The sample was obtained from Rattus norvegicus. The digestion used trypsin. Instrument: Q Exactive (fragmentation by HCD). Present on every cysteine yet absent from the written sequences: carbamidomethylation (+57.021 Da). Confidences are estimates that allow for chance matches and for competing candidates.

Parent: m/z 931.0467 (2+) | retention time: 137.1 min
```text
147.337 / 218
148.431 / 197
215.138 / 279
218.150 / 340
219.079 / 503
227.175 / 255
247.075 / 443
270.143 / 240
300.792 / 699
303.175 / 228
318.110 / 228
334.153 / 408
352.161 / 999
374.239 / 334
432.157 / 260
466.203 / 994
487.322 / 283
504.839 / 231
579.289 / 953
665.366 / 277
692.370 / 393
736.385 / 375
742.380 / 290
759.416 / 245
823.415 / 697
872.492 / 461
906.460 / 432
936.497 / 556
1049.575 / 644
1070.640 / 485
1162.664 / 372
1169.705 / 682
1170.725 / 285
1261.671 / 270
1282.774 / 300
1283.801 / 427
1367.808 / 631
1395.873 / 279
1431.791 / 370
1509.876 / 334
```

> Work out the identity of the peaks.
m/z 218.150: y2 +AK
m/z 374.239: y4 +GV
m/z 487.322: y5 +L
m/z 1070.640: y10
m/z 1169.705: y11 +V
m/z 1282.774: y12 +L
m/z 1395.873: y13 +L
m/z 352.161: b3 +DVH
m/z 466.203: b4 +N
m/z 579.289: b5 +L
m/z 692.370: b6 +L
m/z 906.460: b8 +VD
m/z 1261.671: b11 +LEL
m/z 334.153: b3-H2O
m/z 227.175: internal-LL

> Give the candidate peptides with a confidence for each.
{"DVHNLLVDLELLLGVAK": "near certain, 99%"}

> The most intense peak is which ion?
Peak m/z 352.161 -> b3: the first 3 residues (DVH), charge 1+.

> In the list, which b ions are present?
b3, b4, b5, b6, b8 and b11.

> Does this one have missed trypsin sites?
None.